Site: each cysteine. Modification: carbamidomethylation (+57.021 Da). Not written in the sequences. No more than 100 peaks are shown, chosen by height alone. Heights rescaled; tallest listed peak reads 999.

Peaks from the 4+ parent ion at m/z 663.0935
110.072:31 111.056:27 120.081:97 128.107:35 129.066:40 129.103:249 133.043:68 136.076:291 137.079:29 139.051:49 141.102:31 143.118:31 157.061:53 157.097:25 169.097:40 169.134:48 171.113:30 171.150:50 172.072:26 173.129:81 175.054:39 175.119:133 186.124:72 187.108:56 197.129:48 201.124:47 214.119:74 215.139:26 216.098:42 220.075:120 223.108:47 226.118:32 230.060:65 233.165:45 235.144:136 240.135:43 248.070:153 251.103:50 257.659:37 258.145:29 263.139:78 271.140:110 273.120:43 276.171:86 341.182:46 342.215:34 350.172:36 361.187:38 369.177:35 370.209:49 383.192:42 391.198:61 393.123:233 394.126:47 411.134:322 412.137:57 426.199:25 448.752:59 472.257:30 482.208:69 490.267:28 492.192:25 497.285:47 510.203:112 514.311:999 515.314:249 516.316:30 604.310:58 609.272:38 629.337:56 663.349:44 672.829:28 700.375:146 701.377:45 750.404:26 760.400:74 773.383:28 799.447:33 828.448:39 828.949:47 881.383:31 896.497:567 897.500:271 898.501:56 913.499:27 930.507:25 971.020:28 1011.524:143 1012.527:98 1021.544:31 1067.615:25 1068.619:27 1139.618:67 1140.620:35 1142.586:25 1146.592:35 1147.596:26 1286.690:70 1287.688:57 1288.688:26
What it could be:
1. CSYVVTNGLGVNVFKDPVADPNKR, almost certain
Molecular formula: C116H185N33O36S | Share of listed intensity explained: 85% | Backbone bonds with an ion: 17 of 23 | From protein: Nicotinamide phosphoribosyltransferase (Nampt, Q99KQ4) | Observed mass: 2648.345 Da
Ions assigned: y4 (514.31) | y8 (896.50) | b3 (411.13) | imm(Y) (136.08) | y8 13C (897.50) | y4 13C (515.31) | GV-CO internal (129.10) | b3-H2O (393.12) | b2 (248.07) | y6 (700.38) | y9 (1011.52) | YV-CO internal (235.14) | y1 (175.12) | a2 (220.08) | b4 (510.20) | GVN internal (271.14) | y9 13C (1012.53) | imm(F) (120.08) | FK internal (276.17) | VT-CO internal (173.13) | YV internal (263.14) | VN internal (214.12) | VN-CO internal (186.12) | y11 (1286.69) | a4 (482.21) | a1 (133.04) | y10 (1139.62) | b2-H2O (230.06) | FKD internal (391.20) | y8²⁺ (448.75) | y11 13C (1287.69) | b3 13C (412.14) | y5 (629.34) | y8 13C2 (898.50) | SY internal (251.10) | GVNV internal (370.21) | PV-CO internal (169.13) | PV internal (197.13) | y15²⁺ 13C (828.95) | SY-CO internal (223.11) | VT internal (201.12) | y4-NH3 (497.29) | b3-H2O 13C (394.13) | KDP internal (341.18) | y6 13C (701.38) | TNG internal (273.12) | DPVA internal (383.19) | TN internal (216.10) | y15²⁺ (828.45) | b5 (609.27) | NVF internal (361.19) | y4²⁺ (257.66) | SYV internal (350.17) | y10 13C (1140.62) | y7 (799.45) | GL-CO internal (143.12) | b8 (881.38) | y4 13C2 (516.32) | GL internal (171.11) | imm(Y) 13C (137.08) | VFKD internal (490.27) | y17²⁺ (913.50) | y11 13C2 (1288.69) | y13²⁺ (750.40) | NG internal (172.07) | GV internal (157.10) | b4-H2O (492.19)

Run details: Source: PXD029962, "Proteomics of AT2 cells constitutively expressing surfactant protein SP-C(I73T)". In terms of species, the sample is from Mus musculus. The protein sample was treated with trypsin for digestion. Instrument = Q Exactive HF; fragmentation = HCD.